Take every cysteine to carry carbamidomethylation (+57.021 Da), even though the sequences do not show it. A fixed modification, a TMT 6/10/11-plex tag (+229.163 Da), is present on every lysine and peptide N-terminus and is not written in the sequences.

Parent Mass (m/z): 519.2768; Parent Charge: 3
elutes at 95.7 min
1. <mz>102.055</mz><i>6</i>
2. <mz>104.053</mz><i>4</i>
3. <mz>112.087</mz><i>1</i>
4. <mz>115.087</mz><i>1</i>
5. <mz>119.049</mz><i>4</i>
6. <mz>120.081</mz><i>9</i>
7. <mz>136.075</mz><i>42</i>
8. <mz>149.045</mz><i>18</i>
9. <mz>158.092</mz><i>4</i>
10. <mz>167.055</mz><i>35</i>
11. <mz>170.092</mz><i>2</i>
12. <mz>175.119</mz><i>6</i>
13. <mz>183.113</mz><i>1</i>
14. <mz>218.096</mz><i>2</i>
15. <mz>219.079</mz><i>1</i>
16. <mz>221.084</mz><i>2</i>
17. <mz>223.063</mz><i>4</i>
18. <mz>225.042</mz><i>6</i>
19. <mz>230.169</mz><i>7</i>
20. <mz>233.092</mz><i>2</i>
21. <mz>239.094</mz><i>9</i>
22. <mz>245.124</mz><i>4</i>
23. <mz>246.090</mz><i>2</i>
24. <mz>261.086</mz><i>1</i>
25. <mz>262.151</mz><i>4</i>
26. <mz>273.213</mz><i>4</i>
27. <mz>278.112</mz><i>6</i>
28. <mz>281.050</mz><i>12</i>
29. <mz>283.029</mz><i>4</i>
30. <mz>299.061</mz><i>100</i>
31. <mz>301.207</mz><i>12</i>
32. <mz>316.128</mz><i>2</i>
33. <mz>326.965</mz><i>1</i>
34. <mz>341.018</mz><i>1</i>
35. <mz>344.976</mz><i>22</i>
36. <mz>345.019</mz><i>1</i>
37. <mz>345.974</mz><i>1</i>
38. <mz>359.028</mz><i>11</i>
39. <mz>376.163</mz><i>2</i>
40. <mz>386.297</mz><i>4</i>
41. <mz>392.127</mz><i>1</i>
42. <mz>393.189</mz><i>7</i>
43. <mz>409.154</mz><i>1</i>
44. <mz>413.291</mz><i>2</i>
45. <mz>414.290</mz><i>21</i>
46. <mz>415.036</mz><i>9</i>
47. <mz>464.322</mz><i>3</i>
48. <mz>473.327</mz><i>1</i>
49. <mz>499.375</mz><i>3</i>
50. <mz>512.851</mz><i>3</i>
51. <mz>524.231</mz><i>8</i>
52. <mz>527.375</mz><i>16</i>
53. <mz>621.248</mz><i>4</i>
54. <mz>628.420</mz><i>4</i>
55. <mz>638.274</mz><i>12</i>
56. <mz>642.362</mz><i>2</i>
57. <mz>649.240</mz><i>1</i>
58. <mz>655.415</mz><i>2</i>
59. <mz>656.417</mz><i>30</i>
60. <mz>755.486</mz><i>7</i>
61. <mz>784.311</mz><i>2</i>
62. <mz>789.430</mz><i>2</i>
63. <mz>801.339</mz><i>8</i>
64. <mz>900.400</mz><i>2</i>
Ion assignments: [(175.119, "y1"), (262.151, "y2"), (393.189, "y3"), (524.231, "y4"), (638.274, "y5"), (801.339, "y6"), (900.400, "y7"), (301.207, "b1"), (414.290, "b2"), (527.375, "b3"), (656.417, "b4"), (755.486, "b5"), (158.092, "y1-NH3"), (245.124, "y2-NH3"), (376.163, "y3-NH3"), (621.248, "y5-NH3"), (784.311, "y6-NH3"), (273.213, "a1"), (386.297, "a2"), (499.375, "a3"), (628.420, "a4"), (218.096, "int NM-CO"), (219.079, "int MS"), (246.090, "int NM"), (278.112, "int YN"), (409.154, "int YNM"), (102.055, "Imm-E"), (104.053, "Imm-M"), (112.087, "Imm-R-NH3"), (136.075, "Imm-Y"), (230.169, "cleaved tag")]
Suggested sequence: ALLEVYNMMSR
P(correct): 0.99
Monoisotopic mass: 1554.8101 Da
Mass error: -1.0 ppm
Share of listed intensity explained: 46%
Cleavages seen: 10 of 10
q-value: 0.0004
Source protein: Complement factor B (CFB, P81187)
Protein positions: 358-368
Organism: Bos taurus
Precursor neutral mass: 1554.809 Da

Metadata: Sample species: Bos taurus. The study asks how the plasma proteome of dairy cows changes during the transition from late pregnancy to early lactation, and whether it differs between over-conditioned (high body condition score) and normal cows. Plasma from 5 cows per group at days -49, +7 and +21 relative to calving was measured by TMT 10plex quantitative proteomics, with a pooled internal standard in each plex. Recorded for this sample: strain: Holstein; material: blood plasma. The protease used was trypsin. Instrument used: Q Exactive Plus.